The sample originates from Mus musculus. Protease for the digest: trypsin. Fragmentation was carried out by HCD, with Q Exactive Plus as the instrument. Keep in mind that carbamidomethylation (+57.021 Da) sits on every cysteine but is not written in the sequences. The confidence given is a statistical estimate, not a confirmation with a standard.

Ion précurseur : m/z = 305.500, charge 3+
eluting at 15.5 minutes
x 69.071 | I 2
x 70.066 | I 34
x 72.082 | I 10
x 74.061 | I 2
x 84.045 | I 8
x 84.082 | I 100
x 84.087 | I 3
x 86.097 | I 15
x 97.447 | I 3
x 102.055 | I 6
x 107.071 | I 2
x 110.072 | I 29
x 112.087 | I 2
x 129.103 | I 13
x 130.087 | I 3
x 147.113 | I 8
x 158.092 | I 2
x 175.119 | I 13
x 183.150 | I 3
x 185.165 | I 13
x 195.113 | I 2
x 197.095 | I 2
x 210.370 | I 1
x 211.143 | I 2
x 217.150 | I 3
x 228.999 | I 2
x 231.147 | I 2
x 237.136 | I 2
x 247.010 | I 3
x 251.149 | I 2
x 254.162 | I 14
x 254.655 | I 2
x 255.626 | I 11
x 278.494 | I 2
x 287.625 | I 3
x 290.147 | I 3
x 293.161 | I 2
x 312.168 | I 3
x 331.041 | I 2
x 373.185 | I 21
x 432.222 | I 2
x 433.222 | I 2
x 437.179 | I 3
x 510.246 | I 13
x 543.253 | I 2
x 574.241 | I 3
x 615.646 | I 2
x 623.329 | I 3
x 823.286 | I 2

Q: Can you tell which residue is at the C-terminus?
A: Arginine (R).

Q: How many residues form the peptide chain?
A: 7 residues in total.

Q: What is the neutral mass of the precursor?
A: 913.478 Da, the result of (m/z minus 1.00728) times 3.

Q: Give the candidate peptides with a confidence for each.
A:
1) KVLHM(ox)DR (prob. 0.98)

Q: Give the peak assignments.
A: imm V at 72.082, imm K-NH3 at 84.082, imm L/I at 86.097, imm H at 110.072, imm R-NH3 at 112.087, y1-NH3 at 158.092, y1 at 175.119, b2-NH3 at 211.143, b4-NH3++ at 231.147, y4-CH4SO++ at 255.626, y4++ at 287.625, y2 at 290.147, y3-CH4SO at 373.185, y3 at 437.179, y4-CH4SO at 510.246, y4 at 574.241, y5-CH4SO at 623.329

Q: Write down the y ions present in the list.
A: y1, y2, y3 and y4.

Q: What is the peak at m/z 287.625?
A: At m/z 287.625: y4++, corresponding to the last 4 residues (HMDR), charge 2+.

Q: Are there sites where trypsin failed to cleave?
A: The count is 1, after K1.

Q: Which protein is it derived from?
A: Rab GDP dissociation inhibitor alpha (Gdi1, P50396), residues 29 to 35.